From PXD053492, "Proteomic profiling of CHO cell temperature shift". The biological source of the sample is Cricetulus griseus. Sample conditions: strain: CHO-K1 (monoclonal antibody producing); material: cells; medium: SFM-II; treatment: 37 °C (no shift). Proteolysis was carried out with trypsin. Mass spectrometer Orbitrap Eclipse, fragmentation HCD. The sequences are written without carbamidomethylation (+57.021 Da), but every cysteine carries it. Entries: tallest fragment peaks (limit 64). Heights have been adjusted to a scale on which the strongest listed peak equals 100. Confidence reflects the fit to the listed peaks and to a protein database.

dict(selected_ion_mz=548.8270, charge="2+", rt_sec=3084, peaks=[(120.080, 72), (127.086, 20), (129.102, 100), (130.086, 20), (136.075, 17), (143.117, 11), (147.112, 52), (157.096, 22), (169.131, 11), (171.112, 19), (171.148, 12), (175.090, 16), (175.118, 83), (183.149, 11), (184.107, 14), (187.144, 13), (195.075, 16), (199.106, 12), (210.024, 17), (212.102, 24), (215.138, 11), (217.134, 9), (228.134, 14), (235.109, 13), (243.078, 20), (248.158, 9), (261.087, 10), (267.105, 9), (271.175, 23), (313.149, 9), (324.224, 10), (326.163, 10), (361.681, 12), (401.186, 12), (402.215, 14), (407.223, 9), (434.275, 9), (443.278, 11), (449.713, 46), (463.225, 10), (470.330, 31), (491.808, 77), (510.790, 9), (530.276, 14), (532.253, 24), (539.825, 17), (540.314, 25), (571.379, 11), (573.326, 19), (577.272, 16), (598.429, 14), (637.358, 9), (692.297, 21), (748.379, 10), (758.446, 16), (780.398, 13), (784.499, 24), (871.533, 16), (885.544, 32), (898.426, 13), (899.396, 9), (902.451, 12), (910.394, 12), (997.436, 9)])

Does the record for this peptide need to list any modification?
Negative.

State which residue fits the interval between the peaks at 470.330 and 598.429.
Here the gap is 128.099, a match for lysine (K) with its residue mass of 128.095.

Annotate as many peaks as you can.
147.112	y1
470.330	y4
598.429	y5
784.499	y6
885.544	y7
443.278	y7^2
491.808	y8^2
212.102	b2
313.149	b3
129.102	y1-H2O
130.086	y1-NH3
434.275	y7-H2O^2
195.075	b2-NH3
184.107	a2
539.825	prec-H2O^2
540.314	prec-NH3^2
324.224	internal PLI

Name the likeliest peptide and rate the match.
NPTWKPLIK - high

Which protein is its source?
HEAT repeat-containing protein 3 (Heatr3, A0A8C2N3W2), residues 449 to 457.

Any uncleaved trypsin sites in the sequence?
No missed sites.